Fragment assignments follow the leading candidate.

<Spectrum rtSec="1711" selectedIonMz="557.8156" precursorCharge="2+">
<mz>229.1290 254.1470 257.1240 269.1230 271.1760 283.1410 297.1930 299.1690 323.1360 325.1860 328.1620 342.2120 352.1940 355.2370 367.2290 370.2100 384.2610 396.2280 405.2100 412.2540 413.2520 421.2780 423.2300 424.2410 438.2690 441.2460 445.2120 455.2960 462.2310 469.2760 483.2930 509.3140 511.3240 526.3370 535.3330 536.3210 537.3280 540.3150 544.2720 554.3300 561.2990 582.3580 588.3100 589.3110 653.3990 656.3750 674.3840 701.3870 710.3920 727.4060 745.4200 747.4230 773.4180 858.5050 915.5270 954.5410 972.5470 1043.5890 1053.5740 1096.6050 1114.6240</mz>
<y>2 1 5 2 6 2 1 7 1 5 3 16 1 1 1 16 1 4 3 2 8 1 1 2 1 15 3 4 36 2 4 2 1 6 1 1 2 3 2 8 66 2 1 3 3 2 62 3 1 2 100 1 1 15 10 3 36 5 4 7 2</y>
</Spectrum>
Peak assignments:
y3+: 405.2100
y4+: 462.2310
y5+: 561.2990
y6+: 674.3840
y7+: 745.4200
y8+: 858.5050
y9+: 915.5270
y10+: 972.5470
y11+: 1043.5890
b4+: 257.1240
b5+: 370.2100
b6+: 441.2460
b7+: 554.3300
b8+: 653.3990
y5-NH3+: 544.2720
y6-H2O+: 656.3750
y7-H2O+: 727.4060
y10-H2O+: 954.5410
b5-H2O+: 352.1940
b7-H2O+: 536.3210
a4+: 229.1290
a5+: 342.2120
a6+: 413.2520
a7+: 526.3370
parent+: 1114.6240
internal AGGL: 299.1690
internal GLAI: 355.2370
Sequence: AAGGLAIVGTER [99%]
Modified residues: none
Calculated mass: 1113.6142 Da
Precursor error: +2.2 ppm
Explained intensity: 84%
Bonds covered: 9 of 11
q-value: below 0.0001
Residues whose order the peaks leave open: T10-R12

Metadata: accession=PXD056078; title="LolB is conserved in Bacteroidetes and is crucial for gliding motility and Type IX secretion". Sample organism: Flavobacterium johnsoniae. For digestion, trypsin was used. MS/MS acquired on timsTOF Pro.